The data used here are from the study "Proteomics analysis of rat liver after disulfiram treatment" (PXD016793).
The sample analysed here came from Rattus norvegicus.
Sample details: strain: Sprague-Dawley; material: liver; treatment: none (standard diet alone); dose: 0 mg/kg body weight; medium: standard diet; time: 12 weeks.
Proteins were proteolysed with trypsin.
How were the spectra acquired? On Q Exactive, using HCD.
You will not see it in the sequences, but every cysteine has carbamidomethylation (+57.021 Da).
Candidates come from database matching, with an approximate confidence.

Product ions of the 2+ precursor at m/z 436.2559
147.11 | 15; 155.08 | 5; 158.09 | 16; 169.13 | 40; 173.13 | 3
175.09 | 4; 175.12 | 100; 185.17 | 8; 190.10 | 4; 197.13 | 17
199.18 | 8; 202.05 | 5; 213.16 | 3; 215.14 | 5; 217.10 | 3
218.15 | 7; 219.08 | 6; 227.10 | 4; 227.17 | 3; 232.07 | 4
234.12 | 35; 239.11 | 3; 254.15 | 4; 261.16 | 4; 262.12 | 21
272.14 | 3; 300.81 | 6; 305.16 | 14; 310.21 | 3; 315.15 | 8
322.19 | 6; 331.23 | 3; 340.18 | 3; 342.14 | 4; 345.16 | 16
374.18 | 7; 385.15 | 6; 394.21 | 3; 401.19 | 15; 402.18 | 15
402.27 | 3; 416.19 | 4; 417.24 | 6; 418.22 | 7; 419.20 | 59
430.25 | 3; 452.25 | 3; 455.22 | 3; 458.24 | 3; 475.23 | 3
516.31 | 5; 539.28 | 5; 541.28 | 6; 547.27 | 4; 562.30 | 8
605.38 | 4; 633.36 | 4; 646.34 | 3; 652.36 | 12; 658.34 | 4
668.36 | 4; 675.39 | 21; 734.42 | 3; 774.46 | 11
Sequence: PVLCAIAK
Estimated probability: 99%
Formula: C39H70N10O10S; Mass error: -2.8 ppm; Explained intensity: 25%; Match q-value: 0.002; Peptide ends: one end was not made by the enzyme
Annotation:
147.11 | 15 [y1]; 155.08 | 5 [none]; 158.09 | 16 [none]; 169.13 | 40 [a2]; 173.13 | 3 [none]
175.09 | 4 [none]; 175.12 | 100 [none]; 185.17 | 8 [none]; 190.10 | 4 [none]; 197.13 | 17 [b2]
199.18 | 8 [none]; 202.05 | 5 [none]; 213.16 | 3 [none]; 215.14 | 5 [none]; 217.10 | 3 [none]
218.15 | 7 [y2]; 219.08 | 6 [none]; 227.10 | 4 [none]; 227.17 | 3 [none]; 232.07 | 4 [none]
234.12 | 35 [none]; 239.11 | 3 [none]; 254.15 | 4 [none]; 261.16 | 4 [none]; 262.12 | 21 [none]
272.14 | 3 [none]; 300.81 | 6 [none]; 305.16 | 14 [none]; 310.21 | 3 [b3]; 315.15 | 8 [none]
322.19 | 6 [none]; 331.23 | 3 [y3]; 340.18 | 3 [none]; 342.14 | 4 [none]; 345.16 | 16 [internal-LCA]
374.18 | 7 [none]; 385.15 | 6 [none]; 394.21 | 3 [none]; 401.19 | 15 [none]; 402.18 | 15 [none]
402.27 | 3 [y4]; 416.19 | 4 [internal-CAIA]; 417.24 | 6 [none]; 418.22 | 7 [none]; 419.20 | 59 [none]
430.25 | 3 [none]; 452.25 | 3 [none]; 455.22 | 3 [none]; 458.24 | 3 [none]; 475.23 | 3 [none]
516.31 | 5 [none]; 539.28 | 5 [none]; 541.28 | 6 [b5]; 547.27 | 4 [none]; 562.30 | 8 [y5]
605.38 | 4 [none]; 633.36 | 4 [none]; 646.34 | 3 [none]; 652.36 | 12 [none]; 658.34 | 4 [none]
668.36 | 4 [none]; 675.39 | 21 [y6]; 734.42 | 3 [none]; 774.46 | 11 [y7]